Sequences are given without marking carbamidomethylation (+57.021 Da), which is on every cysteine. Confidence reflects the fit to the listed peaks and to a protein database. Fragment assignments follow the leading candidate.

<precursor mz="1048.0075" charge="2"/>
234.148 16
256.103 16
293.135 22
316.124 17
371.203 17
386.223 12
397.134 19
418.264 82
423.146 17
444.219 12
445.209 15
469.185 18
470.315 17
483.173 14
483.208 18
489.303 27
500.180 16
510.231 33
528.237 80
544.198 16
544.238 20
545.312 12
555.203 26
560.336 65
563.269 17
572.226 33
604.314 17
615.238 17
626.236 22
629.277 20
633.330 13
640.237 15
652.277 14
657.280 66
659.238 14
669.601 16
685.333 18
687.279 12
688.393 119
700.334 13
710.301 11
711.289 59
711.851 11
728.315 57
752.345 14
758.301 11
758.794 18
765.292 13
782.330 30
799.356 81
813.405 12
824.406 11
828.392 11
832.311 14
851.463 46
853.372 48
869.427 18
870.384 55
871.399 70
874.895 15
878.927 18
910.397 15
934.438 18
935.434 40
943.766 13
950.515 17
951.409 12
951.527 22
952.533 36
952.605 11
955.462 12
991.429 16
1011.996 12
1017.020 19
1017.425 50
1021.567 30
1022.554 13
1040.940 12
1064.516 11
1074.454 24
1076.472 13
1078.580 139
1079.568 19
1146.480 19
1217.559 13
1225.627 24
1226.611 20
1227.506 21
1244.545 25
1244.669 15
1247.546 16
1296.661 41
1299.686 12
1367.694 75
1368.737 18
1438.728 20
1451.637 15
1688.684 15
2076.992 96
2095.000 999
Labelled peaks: 234.148: y(2), 418.264: y(4), 489.303: y(5), 510.231: b(5)-H2O, 528.237: b(5), 560.336: y(6), 604.314: y(12)-H2O^2+, 657.280: b(6), 688.393: y(7), 710.301: b(7)-H2O, 711.289: b(7)-NH3, 728.315: b(7), 782.330: b(8)-NH3, 799.356: b(8), 851.463: y(8), 853.372: b(9)-NH3, 870.384: b(9), 934.438: y(19)^2+, 950.515: y(9), 1017.425: b(10), 1021.567: y(10), 1074.454: b(11), 1078.580: y(11), 1225.627: y(12), 1227.506: b(13)-NH3, 1244.545: b(13), 1296.661: y(13), 1367.694: y(14), 1438.728: y(15), 2095.000: parent
Possible sequences:
* NINADEAAAM[Oxidation]GAVYQAAALSK, probability 99%
Calculated mass: 2094.0052 Da
Share of listed intensity explained: 65%
Backbone bonds with an ion: 15 of 20
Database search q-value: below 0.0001
Order not shown by the fragments: N1-I2, N3-D5, A18-L19, S20-K21

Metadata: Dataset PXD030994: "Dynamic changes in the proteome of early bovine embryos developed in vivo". The origin of the sample is Bos taurus. Experimental condition: strain: Holstein (donor dams); material: pooled embryos; setting: developed in vivo; time: 8-12 cell stage. Proteolysis: trypsin. Acquired on timsTOF Pro.